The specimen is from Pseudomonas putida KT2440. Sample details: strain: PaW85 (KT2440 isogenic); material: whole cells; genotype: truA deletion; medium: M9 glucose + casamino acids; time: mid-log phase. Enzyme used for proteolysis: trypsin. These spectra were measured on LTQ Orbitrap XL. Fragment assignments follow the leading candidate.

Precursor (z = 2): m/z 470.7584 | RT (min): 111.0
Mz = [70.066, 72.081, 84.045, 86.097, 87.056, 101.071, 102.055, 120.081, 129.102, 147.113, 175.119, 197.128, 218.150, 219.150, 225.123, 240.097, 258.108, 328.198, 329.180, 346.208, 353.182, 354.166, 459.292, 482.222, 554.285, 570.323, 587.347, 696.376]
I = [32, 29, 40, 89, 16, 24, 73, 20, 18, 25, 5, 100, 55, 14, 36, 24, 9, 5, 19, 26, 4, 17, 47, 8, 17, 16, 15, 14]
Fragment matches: y1 +K = 147.113, y2 +A = 218.150, y3 +Q = 346.208, y4 +L = 459.292, y5 +Q = 587.347, b2 +[Gln->pyro-Glu]-QL = 225.123, b3 +E = 354.166, b4 +Q = 482.222, y1-H2O = 129.102, y3-H2O = 328.198, y3-NH3 = 329.180, y5-NH3 = 570.323, a1 = 84.045, a2 = 197.128, internal EQ-H2O = 240.097, internal EQ = 258.108, immonium L/I = 86.097, immonium Q = 101.071, immonium E = 102.055
First choice: [Gln->pyro-Glu]-QLEQLQAK
Estimated probability: 0.99
Chemical formula: C41H69N11O14; Error: -0.3 ppm; Explained intensity: 81%; Backbone bonds with an ion: 6 of 7; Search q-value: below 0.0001; Source protein: Alanine--tRNA ligase (alaS, Q88EI8); Neutral mass: 939.502 Da